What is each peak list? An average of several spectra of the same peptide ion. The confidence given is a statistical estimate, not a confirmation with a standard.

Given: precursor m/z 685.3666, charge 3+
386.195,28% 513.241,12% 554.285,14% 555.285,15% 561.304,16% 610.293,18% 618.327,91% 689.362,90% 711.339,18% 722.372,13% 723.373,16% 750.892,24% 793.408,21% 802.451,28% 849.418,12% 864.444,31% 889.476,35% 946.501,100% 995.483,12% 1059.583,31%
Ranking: {"GGAVTPAPAAAMLGSLAGWLSR": "99%"}
Chemical formula: C91H148N26O26S
Matched intensity: 88%
Cleavages seen: 12 of 21
Marked peaks: 946.50 = y9, 618.33 = y5, 689.36 = y6, 889.48 = y8, 1059.58 = y10, 864.44 = b11, 386.20 = b5, 802.45 = y7, 750.89 = y15^2+, 793.41 = b10, 561.30 = y4, 555.29 = int PAAAML, 554.29 = b7, 722.37 = b9, 995.48 = b12

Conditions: Source organism: Zea mays. Note that fragmentation was by CID.